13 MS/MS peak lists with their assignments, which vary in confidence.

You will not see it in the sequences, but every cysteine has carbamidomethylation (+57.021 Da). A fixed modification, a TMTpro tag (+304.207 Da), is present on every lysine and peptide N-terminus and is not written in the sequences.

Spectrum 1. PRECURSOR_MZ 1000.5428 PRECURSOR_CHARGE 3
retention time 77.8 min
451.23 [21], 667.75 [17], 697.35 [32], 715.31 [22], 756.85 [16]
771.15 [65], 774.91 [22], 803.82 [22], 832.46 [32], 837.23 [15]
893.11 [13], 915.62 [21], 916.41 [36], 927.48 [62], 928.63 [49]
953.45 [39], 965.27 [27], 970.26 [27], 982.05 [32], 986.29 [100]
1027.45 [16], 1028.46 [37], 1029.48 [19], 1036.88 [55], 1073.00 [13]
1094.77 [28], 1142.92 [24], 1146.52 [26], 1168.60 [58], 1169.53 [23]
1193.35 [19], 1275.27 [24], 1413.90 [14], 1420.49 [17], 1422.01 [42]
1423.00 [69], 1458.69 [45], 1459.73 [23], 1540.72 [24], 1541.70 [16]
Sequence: VRAEPTPLPQFPFADTPDTYK picked at isotope +1
ID confidence: 0.98
Chemical formula: C127[13C]14H214N28[15N]4O39 | Calculated monoisotopic mass: 2997.6097 Da | Matched intensity: 58%
Peak labels:
451.23 [21] y1, 667.75 [17] ?, 697.35 [32] b10^2+, 715.31 [22] y3, 756.85 [16] ?
771.15 [65] b11^2+, 774.91 [22] ?, 803.82 [22] y11^2+, 832.46 [32] ?, 837.23 [15] ?
893.11 [13] b13^2+, 915.62 [21] ?, 916.41 [36] y13^2+, 927.48 [62] y5, 928.63 [49] ?
953.45 [39] ?, 965.27 [27] ?, 970.26 [27] ?, 982.05 [32] ?, 986.29 [100] b15^2+
1027.45 [16] b16-18^2+ or a7, 1028.46 [37] y6, 1029.48 [19] y6 iso1, 1036.88 [55] b16^2+, 1073.00 [13] ?
1094.77 [28] ?, 1142.92 [24] b18^2+, 1146.52 [26] ?, 1168.60 [58] b8, 1169.53 [23] b8 iso1
1193.35 [19] b19^2+, 1275.27 [24] ?, 1413.90 [14] ?, 1420.49 [17] ?, 1422.01 [42] ?
1423.00 [69] ?, 1458.69 [45] y10, 1459.73 [23] y10 iso1, 1540.72 [24] b11, 1541.70 [16] b11 iso1

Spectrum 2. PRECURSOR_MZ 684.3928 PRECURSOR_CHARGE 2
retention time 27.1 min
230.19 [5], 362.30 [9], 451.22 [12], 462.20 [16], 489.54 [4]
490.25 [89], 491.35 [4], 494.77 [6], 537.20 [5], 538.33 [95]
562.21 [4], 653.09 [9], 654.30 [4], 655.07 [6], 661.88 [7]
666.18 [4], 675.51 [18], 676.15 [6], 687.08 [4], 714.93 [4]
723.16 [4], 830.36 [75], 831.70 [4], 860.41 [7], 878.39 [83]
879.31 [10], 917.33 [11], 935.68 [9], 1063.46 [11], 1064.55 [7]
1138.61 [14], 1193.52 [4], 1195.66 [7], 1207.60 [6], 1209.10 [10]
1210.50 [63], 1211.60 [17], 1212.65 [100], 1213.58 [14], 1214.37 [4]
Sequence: GQPQN(+0.98)SK
ID confidence: 0.98
Chemical formula: C46[13C]14H100N12[15N]4O19 | Calculated monoisotopic mass: 1366.7702 Da | Precursor mass error: +0.6 ppm | Matched intensity: 56%
Peak labels:
230.19 [5] ?, 362.30 [9] b1, 451.22 [12] y1, 462.20 [16] a2, 489.54 [4] ?
490.25 [89] b2, 491.35 [4] b2 iso1, 494.77 [6] y6-18^2+, 537.20 [5] ?, 538.33 [95] y2
562.21 [4] ?, 653.09 [9] ?, 654.30 [4] ?, 655.07 [6] ?, 661.88 [7] ?
666.18 [4] ?, 675.51 [18] precursor-18^2+, 676.15 [6] ?, 687.08 [4] ?, 714.93 [4] ?
723.16 [4] ?, 830.36 [75] b5, 831.70 [4] ?, 860.41 [7] y5-18, 878.39 [83] y5
879.31 [10] y5 iso1, 917.33 [11] b6, 935.68 [9] ?, 1063.46 [11] ?, 1064.55 [7] ?
1138.61 [14] ?, 1193.52 [4] ?, 1195.66 [7] ?, 1207.60 [6] ?, 1209.10 [10] ?
1210.50 [63] ?, 1211.60 [17] ?, 1212.65 [100] ?, 1213.58 [14] ?, 1214.37 [4] ?

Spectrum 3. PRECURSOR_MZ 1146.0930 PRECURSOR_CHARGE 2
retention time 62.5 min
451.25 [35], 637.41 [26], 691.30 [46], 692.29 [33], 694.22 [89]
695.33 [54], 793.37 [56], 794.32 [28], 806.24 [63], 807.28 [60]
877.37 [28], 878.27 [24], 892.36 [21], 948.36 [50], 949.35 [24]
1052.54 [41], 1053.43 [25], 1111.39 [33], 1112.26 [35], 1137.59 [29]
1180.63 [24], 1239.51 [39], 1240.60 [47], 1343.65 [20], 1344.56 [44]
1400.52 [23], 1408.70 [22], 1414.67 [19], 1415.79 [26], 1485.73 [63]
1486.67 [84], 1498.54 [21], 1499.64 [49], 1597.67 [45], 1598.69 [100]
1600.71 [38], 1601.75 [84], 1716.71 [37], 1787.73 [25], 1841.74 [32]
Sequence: SLADDAAYQCVVGGEK
ID confidence: 0.99
Chemical formula: C86[13C]14H161N21[15N]4O33S | Calculated monoisotopic mass: 2290.1760 Da | Precursor mass error: -2.0 ppm | Matched intensity: 51%
Peak labels:
451.25 [35] y1, 637.41 [26] y3, 691.30 [46] b4, 692.29 [33] ?, 694.22 [89] y4
695.33 [54] ?, 793.37 [56] y5, 794.32 [28] y5 iso1, 806.24 [63] b5, 807.28 [60] ?
877.37 [28] b6, 878.27 [24] ?, 892.36 [21] y6, 948.36 [50] b7, 949.35 [24] b7 iso1
1052.54 [41] y7, 1053.43 [25] y7 iso1, 1111.39 [33] b8, 1112.26 [35] ?, 1137.59 [29] ?
1180.63 [24] y8, 1239.51 [39] b9, 1240.60 [47] ?, 1343.65 [20] y9, 1344.56 [44] ?
1400.52 [23] ?, 1408.70 [22] ?, 1414.67 [19] y10, 1415.79 [26] ?, 1485.73 [63] y11
1486.67 [84] ?, 1498.54 [21] b11, 1499.64 [49] ?, 1597.67 [45] b12, 1598.69 [100] ?
1600.71 [38] y12, 1601.75 [84] ?, 1716.71 [37] ?, 1787.73 [25] ?, 1841.74 [32] ?

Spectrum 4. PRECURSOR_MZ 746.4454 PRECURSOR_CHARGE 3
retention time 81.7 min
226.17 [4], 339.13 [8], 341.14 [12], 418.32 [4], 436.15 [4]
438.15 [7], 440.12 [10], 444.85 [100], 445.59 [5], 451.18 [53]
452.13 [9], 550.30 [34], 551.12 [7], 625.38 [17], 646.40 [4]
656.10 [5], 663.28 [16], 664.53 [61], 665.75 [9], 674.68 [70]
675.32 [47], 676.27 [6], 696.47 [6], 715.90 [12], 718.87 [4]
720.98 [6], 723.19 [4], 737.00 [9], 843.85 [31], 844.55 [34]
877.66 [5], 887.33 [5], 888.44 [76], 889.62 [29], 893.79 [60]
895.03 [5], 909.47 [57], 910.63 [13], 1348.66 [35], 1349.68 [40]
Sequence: LNYTLPQDVPQLVK picked at isotope +1
ID confidence: 0.99
Chemical formula: C91[13C]14H172N20[15N]4O28 | Calculated monoisotopic mass: 2235.3124 Da | Matched intensity: 75%
Peak labels:
226.17 [4] y1^2+, 339.13 [8] ?, 341.14 [12] ?, 418.32 [4] b1, 436.15 [4] ?
438.15 [7] ?, 440.12 [10] ?, 444.85 [100] y5^2+, 445.59 [5] ?, 451.18 [53] y1
452.13 [9] y1 iso1, 550.30 [34] y2, 551.12 [7] y2 iso1, 625.38 [17] b8^2+, 646.40 [4] y3-17
656.10 [5] ?, 663.28 [16] y3, 664.53 [61] y9^2+, 665.75 [9] ?, 674.68 [70] b9^2+
675.32 [47] ?, 676.27 [6] ?, 696.47 [6] ?, 715.90 [12] ?, 718.87 [4] ?
720.98 [6] y10^2+, 723.19 [4] b10^2+, 737.00 [9] ?, 843.85 [31] b12^2+, 844.55 [34] ?
877.66 [5] ?, 887.33 [5] ?, 888.44 [76] y5, 889.62 [29] y5 iso1, 893.79 [60] b13^2+
895.03 [5] ?, 909.47 [57] b5, 910.63 [13] b5 iso1, 1348.66 [35] b9, 1349.68 [40] ?

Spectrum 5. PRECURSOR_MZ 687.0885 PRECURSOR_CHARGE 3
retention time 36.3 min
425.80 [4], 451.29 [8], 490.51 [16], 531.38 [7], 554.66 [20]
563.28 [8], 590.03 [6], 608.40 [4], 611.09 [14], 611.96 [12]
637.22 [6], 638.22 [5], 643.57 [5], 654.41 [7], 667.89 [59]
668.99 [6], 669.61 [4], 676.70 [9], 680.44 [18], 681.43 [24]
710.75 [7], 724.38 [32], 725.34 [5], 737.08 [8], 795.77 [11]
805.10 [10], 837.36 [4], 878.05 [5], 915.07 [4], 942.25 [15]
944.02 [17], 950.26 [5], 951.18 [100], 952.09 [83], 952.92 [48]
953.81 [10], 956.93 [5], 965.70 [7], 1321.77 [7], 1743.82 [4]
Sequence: KNQQNISSVK picked at isotope +1
ID confidence: 0.98
Chemical formula: C71[13C]21H159N19[15N]6O26 | Calculated monoisotopic mass: 2057.2415 Da | Matched intensity: 46%
Peak labels:
425.80 [4] ?, 451.29 [8] y1, 490.51 [16] b3^2+, 531.38 [7] y7-18^2+, 554.66 [20] b4^2+
563.28 [8] ?, 590.03 [6] ?, 608.40 [4] ?, 611.09 [14] b5^2+, 611.96 [12] ?
637.22 [6] y3, 638.22 [5] ?, 643.57 [5] ?, 654.41 [7] ?, 667.89 [59] b6^2+
668.99 [6] ?, 669.61 [4] ?, 676.70 [9] ?, 680.44 [18] ?, 681.43 [24] ?
710.75 [7] ?, 724.38 [32] y4, 725.34 [5] y4 iso1, 737.08 [8] ?, 795.77 [11] b9-18^2+ or b9-17^2+
805.10 [10] ?, 837.36 [4] y5, 878.05 [5] ?, 915.07 [4] ?, 942.25 [15] ?
944.02 [17] ?, 950.26 [5] ?, 951.18 [100] y6 or a3, 952.09 [83] ?, 952.92 [48] ?
953.81 [10] ?, 956.93 [5] ?, 965.70 [7] ?, 1321.77 [7] y9, 1743.82 [4] ?

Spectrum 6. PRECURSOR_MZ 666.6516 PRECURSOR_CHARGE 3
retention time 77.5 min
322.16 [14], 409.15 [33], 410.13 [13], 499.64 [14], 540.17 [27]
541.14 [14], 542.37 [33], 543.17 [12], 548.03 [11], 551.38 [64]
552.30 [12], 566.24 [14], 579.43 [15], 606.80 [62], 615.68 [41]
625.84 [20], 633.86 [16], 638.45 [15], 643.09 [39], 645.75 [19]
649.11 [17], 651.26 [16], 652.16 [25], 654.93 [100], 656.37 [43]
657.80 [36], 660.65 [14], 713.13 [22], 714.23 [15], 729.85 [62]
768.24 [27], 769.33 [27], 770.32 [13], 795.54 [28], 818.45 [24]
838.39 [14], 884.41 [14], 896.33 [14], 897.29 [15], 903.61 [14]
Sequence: FNFN(+0.98)GDTQVEMSFR picked at isotope +1
ID confidence: 0.75
Other contenders: FNFNGDTQ(+0.98)VEMSFR picked at isotope +1, 0.10; FN(+0.98)FNGDTQVEMSFR picked at isotope +1, 0.05
Peak labels (first sequence):
322.16 [14] y2, 409.15 [33] y3, 410.13 [13] ?, 499.64 [14] y8^2+, 540.17 [27] y4
541.14 [14] ?, 542.37 [33] b7-18^2+, 543.17 [12] ?, 548.03 [11] ?, 551.38 [64] b7^2+
552.30 [12] ?, 566.24 [14] b2, 579.43 [15] ?, 606.80 [62] ?, 615.68 [41] b8^2+
625.84 [20] ?, 633.86 [16] ?, 638.45 [15] ?, 643.09 [39] y11^2+, 645.75 [19] ?
649.11 [17] ?, 651.26 [16] y5-18, 652.16 [25] y5-17, 654.93 [100] ?, 656.37 [43] ?
657.80 [36] ?, 660.65 [14] ?, 713.13 [22] b3, 714.23 [15] ?, 729.85 [62] ?
768.24 [27] y6, 769.33 [27] ?, 770.32 [13] ?, 795.54 [28] ?, 818.45 [24] ?
838.39 [14] b12^2+, 884.41 [14] ?, 896.33 [14] y7, 897.29 [15] ?, 903.61 [14] ?

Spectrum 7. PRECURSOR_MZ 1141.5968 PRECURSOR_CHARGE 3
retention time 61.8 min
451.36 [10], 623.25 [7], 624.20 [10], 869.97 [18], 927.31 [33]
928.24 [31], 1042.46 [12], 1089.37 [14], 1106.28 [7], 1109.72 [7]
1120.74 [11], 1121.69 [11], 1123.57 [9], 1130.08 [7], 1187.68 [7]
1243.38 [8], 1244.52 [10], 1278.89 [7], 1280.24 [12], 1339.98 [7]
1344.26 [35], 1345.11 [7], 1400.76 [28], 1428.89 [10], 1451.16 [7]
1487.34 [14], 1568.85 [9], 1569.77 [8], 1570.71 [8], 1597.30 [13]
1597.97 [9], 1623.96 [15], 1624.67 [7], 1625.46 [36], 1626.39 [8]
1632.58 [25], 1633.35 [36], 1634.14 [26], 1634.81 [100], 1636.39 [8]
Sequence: VKEMN(+0.98)ERLEDEEEMNAELTAK picked at isotope +1
ID confidence: 0.50
Other contenders: VKEMNERLEDEEEMNAELTAK picked at isotope +2, 0.20; VKEMNERLEDEEEMN(+0.98)AELTAK picked at isotope +1, 0.10
The extra dalton could be deamidation or an isotope peak.
Peak labels (first sequence):
451.36 [10] y1, 623.25 [7] y3, 624.20 [10] ?, 869.97 [18] b9^2+, 927.31 [33] b10^2+
928.24 [31] ?, 1042.46 [12] ?, 1089.37 [14] ?, 1106.28 [7] y16^2+, 1109.72 [7] ?
1120.74 [11] ?, 1121.69 [11] ?, 1123.57 [9] ?, 1130.08 [7] ?, 1187.68 [7] ?
1243.38 [8] b15^2+, 1244.52 [10] ?, 1278.89 [7] ?, 1280.24 [12] ?, 1339.98 [7] ?
1344.26 [35] ?, 1345.11 [7] ?, 1400.76 [28] ?, 1428.89 [10] ?, 1451.16 [7] b19^2+
1487.34 [14] ?, 1568.85 [9] y11, 1569.77 [8] y11 iso1, 1570.71 [8] ?, 1597.30 [13] ?
1597.97 [9] ?, 1623.96 [15] ?, 1624.67 [7] ?, 1625.46 [36] ?, 1626.39 [8] ?
1632.58 [25] ?, 1633.35 [36] ?, 1634.14 [26] ?, 1634.81 [100] ?, 1636.39 [8] ?

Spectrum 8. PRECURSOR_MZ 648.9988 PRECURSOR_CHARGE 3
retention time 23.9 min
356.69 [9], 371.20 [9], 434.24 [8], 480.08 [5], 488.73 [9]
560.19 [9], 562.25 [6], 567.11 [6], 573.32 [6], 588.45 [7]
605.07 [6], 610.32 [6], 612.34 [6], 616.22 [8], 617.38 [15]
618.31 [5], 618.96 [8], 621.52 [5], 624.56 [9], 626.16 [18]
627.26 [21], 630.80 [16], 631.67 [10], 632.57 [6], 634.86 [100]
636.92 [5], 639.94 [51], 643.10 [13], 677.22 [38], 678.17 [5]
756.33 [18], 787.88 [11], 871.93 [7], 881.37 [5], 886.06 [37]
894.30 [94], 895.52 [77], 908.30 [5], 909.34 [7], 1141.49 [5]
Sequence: EGADNQGAGEQGRPVR
ID confidence: 0.85
Chemical formula: C72[13C]7H130N26[15N]2O29 | Calculated monoisotopic mass: 1943.9734 Da | Precursor mass error: +0.6 ppm | Matched intensity: 43%
Peak labels:
356.69 [9] y6^2+, 371.20 [9] y3, 434.24 [8] b1, 480.08 [5] ?, 488.73 [9] b7^2+
560.19 [9] ?, 562.25 [6] b3, 567.11 [6] ?, 573.32 [6] ?, 588.45 [7] ?
605.07 [6] ?, 610.32 [6] ?, 612.34 [6] ?, 616.22 [8] ?, 617.38 [15] b10^2+
618.31 [5] ?, 618.96 [8] ?, 621.52 [5] ?, 624.56 [9] ?, 626.16 [18] y12-18^2+ or y12-17^2+
627.26 [21] ?, 630.80 [16] ?, 631.67 [10] ?, 632.57 [6] ?, 634.86 [100] y12^2+
636.92 [5] ?, 639.94 [51] ?, 643.10 [13] precursor-18^3+, 677.22 [38] b4, 678.17 [5] b4 iso1
756.33 [18] y15^2+, 787.88 [11] b13^2+, 871.93 [7] ?, 881.37 [5] ?, 886.06 [37] b15^2+
894.30 [94] ?, 895.52 [77] ?, 908.30 [5] ?, 909.34 [7] ?, 1141.49 [5] ?

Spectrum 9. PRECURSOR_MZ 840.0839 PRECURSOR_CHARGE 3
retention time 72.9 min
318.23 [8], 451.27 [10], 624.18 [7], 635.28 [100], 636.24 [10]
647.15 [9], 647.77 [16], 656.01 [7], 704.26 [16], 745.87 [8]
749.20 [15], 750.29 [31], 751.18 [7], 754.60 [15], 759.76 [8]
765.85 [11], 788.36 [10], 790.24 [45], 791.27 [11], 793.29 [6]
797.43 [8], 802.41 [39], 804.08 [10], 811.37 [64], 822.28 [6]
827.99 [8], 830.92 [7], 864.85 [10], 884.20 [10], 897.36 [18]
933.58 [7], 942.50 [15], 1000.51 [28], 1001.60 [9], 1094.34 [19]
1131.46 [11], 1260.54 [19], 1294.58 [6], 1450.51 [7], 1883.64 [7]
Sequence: EAN(+0.98)GLPIMESNCFDPSK
ID confidence: 0.90
Chemical formula: C96[13C]14H174N22[15N]4O36S2 | Calculated monoisotopic mass: 2517.2377 Da | Precursor mass error: -3.1 ppm | Matched intensity: 69%
Peak labels:
318.23 [8] y3^2+, 451.27 [10] y1, 624.18 [7] ?, 635.28 [100] y3, 636.24 [10] y3 iso1
647.15 [9] ?, 647.77 [16] ?, 656.01 [7] ?, 704.26 [16] ?, 745.87 [8] ?
749.20 [15] ?, 750.29 [31] y4, 751.18 [7] y4 iso1, 754.60 [15] ?, 759.76 [8] y10^2+
765.85 [11] ?, 788.36 [10] ?, 790.24 [45] b5, 791.27 [11] b5 iso1, 793.29 [6] ?
797.43 [8] ?, 802.41 [39] b12-18^2+, 804.08 [10] ?, 811.37 [64] b12^2+, 822.28 [6] ?
827.99 [8] ?, 830.92 [7] ?, 864.85 [10] y12^2+, 884.20 [10] ?, 897.36 [18] y5
933.58 [7] b14-18^2+, 942.50 [15] b14^2+, 1000.51 [28] b7, 1001.60 [9] b7 iso1, 1094.34 [19] ?
1131.46 [11] b8, 1260.54 [19] b9, 1294.58 [6] ?, 1450.51 [7] ?, 1883.64 [7] b14

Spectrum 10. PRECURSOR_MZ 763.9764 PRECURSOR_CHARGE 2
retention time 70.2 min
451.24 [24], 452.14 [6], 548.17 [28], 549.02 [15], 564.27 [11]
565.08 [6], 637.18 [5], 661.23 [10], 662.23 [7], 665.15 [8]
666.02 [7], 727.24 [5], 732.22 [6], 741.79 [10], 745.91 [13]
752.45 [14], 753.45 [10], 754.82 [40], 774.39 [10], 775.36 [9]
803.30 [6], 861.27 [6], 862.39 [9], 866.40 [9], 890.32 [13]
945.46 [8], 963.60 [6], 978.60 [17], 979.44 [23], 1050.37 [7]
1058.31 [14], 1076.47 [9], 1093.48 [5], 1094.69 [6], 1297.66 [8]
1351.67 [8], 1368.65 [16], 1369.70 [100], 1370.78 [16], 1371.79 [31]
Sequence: QDLLSTLK picked at isotope +1
ID confidence: 0.98
Chemical formula: C56[13C]14H122N12[15N]4O20 | Calculated monoisotopic mass: 1524.9372 Da | Matched intensity: 27%
Peak labels:
451.24 [24] y1, 452.14 [6] y1 iso1, 548.17 [28] b2, 549.02 [15] ?, 564.27 [11] y2
565.08 [6] y2 iso1, 637.18 [5] ?, 661.23 [10] b3, 662.23 [7] ?, 665.15 [8] ?
666.02 [7] ?, 727.24 [5] ?, 732.22 [6] ?, 741.79 [10] ?, 745.91 [13] ?
752.45 [14] y4, 753.45 [10] ?, 754.82 [40] ?, 774.39 [10] b4, 775.36 [9] ?
803.30 [6] ?, 861.27 [6] b5, 862.39 [9] ?, 866.40 [9] ?, 890.32 [13] ?
945.46 [8] b6-17, 963.60 [6] ?, 978.60 [17] y6, 979.44 [23] ?, 1050.37 [7] ?
1058.31 [14] ?, 1076.47 [9] y7-17, 1093.48 [5] y7, 1094.69 [6] ?, 1297.66 [8] ?
1351.67 [8] ?, 1368.65 [16] ?, 1369.70 [100] ?, 1370.78 [16] ?, 1371.79 [31] ?

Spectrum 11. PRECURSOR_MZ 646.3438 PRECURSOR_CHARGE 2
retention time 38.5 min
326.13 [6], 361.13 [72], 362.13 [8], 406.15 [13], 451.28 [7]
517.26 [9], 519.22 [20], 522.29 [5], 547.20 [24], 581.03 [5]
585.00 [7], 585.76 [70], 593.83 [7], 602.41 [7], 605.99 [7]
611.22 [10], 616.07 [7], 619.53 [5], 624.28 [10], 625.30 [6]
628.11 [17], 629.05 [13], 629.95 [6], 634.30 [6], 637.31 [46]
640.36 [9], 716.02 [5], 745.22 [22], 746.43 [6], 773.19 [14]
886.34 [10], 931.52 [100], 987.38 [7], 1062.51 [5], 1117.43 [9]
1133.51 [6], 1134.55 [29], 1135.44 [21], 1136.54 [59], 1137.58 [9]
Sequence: TLPEADGER
ID confidence: 0.99
Chemical formula: C48[13C]7H91N13[15N]2O20 | Calculated monoisotopic mass: 1290.6740 Da | Precursor mass error: -0.8 ppm | Matched intensity: 48%
Peak labels:
326.13 [6] ?, 361.13 [72] y3, 362.13 [8] y3 iso1, 406.15 [13] b1, 451.28 [7] ?
517.26 [9] ?, 519.22 [20] b2, 522.29 [5] ?, 547.20 [24] y5, 581.03 [5] ?
585.00 [7] ?, 585.76 [70] ?, 593.83 [7] ?, 602.41 [7] ?, 605.99 [7] ?
611.22 [10] ?, 616.07 [7] ?, 619.53 [5] ?, 624.28 [10] ?, 625.30 [6] ?
628.11 [17] ?, 629.05 [13] ?, 629.95 [6] ?, 634.30 [6] ?, 637.31 [46] precursor-18^2+
640.36 [9] ?, 716.02 [5] ?, 745.22 [22] b4, 746.43 [6] ?, 773.19 [14] y7
886.34 [10] y8, 931.52 [100] b6, 987.38 [7] ?, 1062.51 [5] ?, 1117.43 [9] b8
1133.51 [6] ?, 1134.55 [29] ?, 1135.44 [21] ?, 1136.54 [59] ?, 1137.58 [9] ?

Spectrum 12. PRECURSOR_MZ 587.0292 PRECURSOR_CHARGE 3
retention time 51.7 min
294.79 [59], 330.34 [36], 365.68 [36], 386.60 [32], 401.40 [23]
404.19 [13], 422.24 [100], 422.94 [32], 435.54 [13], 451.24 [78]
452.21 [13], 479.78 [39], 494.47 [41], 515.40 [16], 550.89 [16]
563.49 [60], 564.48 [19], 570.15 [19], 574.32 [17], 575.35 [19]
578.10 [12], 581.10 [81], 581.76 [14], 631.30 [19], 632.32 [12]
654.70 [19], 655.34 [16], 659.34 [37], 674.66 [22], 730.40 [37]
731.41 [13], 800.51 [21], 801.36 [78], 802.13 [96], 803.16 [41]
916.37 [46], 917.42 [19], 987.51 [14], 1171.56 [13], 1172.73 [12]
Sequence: VVAGVAN(+0.98)ALAHK
ID confidence: 0.99
Chemical formula: C67[13C]14H137N17[15N]4O21 | Calculated monoisotopic mass: 1758.0649 Da | Precursor mass error: +0.5 ppm | Matched intensity: 67%
Peak labels:
294.79 [59] y2^2+, 330.34 [36] y3^2+, 365.68 [36] ?, 386.60 [32] y4^2+, 401.40 [23] b6^2+
404.19 [13] b1, 422.24 [100] y5^2+, 422.94 [32] ?, 435.54 [13] ?, 451.24 [78] y1
452.21 [13] y1 iso1, 479.78 [39] y6^2+, 494.47 [41] b8^2+, 515.40 [16] y7^2+, 550.89 [16] b9^2+
563.49 [60] ?, 564.48 [19] ?, 570.15 [19] ?, 574.32 [17] b3, 575.35 [19] ?
578.10 [12] ?, 581.10 [81] precursor-18^3+, 581.76 [14] ?, 631.30 [19] b4, 632.32 [12] ?
654.70 [19] b11^2+, 655.34 [16] ?, 659.34 [37] y3, 674.66 [22] ?, 730.40 [37] b5
731.41 [13] b5 iso1, 800.51 [21] ?, 801.36 [78] b6, 802.13 [96] ?, 803.16 [41] ?
916.37 [46] b7, 917.42 [19] b7 iso1, 987.51 [14] b8, 1171.56 [13] b10, 1172.73 [12] b10 iso1

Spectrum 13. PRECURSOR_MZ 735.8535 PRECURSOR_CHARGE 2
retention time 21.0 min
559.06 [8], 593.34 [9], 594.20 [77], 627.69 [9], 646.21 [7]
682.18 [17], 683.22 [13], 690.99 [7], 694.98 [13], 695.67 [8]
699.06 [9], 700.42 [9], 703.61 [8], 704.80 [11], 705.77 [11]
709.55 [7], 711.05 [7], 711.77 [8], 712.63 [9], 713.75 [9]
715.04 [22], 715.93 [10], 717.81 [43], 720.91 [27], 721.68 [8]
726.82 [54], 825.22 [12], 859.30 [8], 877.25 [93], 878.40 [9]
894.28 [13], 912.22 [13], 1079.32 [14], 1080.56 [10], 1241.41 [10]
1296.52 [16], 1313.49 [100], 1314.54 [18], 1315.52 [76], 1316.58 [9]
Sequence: SSDSGSSPASER
ID confidence: 0.99
Chemical formula: C51[13C]7H96N16[15N]2O26 | Calculated monoisotopic mass: 1469.6919 Da | Precursor mass error: +0.4 ppm | Matched intensity: 39%
Peak labels:
559.06 [8] y5, 593.34 [9] ?, 594.20 [77] b3, 627.69 [9] ?, 646.21 [7] y6
682.18 [17] ?, 683.22 [13] ?, 690.99 [7] ?, 694.98 [13] ?, 695.67 [8] ?
699.06 [9] ?, 700.42 [9] ?, 703.61 [8] ?, 704.80 [11] ?, 705.77 [11] ?
709.55 [7] ?, 711.05 [7] ?, 711.77 [8] ?, 712.63 [9] ?, 713.75 [9] ?
715.04 [22] ?, 715.93 [10] ?, 717.81 [43] ?, 720.91 [27] ?, 721.68 [8] ?
726.82 [54] precursor-18^2+, 825.22 [12] b6, 859.30 [8] y9-18, 877.25 [93] y9, 878.40 [9] y9 iso1
894.28 [13] b7-18, 912.22 [13] b7, 1079.32 [14] y11, 1080.56 [10] ?, 1241.41 [10] ?
1296.52 [16] b11, 1313.49 [100] ?, 1314.54 [18] ?, 1315.52 [76] ?, 1316.58 [9] ?

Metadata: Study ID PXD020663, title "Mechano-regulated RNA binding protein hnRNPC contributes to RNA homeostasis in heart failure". The analysed material came from Homo sapiens. Cleavage enzyme: trypsin. The instrument in this experiment was Orbitrap Fusion Lumos; ions were fragmented by CID. The fragment scans are low resolution (about ±0.5 m/z).